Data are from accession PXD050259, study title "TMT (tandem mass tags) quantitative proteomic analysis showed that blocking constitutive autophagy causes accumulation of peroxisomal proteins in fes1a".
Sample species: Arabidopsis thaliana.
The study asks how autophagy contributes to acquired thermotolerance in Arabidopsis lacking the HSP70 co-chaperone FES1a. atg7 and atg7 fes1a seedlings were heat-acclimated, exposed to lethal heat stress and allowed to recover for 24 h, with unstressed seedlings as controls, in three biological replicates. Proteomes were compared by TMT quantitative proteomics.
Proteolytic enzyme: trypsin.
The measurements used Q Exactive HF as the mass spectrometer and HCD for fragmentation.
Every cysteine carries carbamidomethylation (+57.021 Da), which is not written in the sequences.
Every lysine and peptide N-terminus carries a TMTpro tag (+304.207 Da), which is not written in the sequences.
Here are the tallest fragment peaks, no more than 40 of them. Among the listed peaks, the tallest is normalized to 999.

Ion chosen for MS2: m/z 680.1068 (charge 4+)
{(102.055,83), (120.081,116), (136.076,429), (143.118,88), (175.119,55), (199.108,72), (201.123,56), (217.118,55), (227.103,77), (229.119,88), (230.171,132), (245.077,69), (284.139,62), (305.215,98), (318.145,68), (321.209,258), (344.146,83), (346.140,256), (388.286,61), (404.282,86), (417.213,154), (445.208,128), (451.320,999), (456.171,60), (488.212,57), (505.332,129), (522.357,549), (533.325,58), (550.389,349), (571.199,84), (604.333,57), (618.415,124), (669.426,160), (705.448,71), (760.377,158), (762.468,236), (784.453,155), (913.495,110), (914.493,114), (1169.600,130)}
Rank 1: VTISGYEDVPENDDESLVK
Probability: 0.90
Not ruled out: none
Share of listed intensity explained: 52%
Bond coverage: 8 of 18
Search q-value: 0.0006
Observed mass: 2716.398 Da
Order taken from the database: Y6-D8, V9-L17
Explained peaks: 451.320 is y1, 550.389 is y2, 404.282 is b1, 505.332 is b2, 618.415 is b3, 705.448 is b4, 762.468 is b5, 1169.600 is b8, 199.108 is internal-PE-CO, 201.123 is internal-IS, 227.103 is internal-PE, 245.077 is internal-ED, 344.146 is internal-EDV, 456.171 is internal-PEND, 571.199 is internal-PENDD, 102.055 is immonium E, 136.076 is immonium Y, 305.215 is whole tag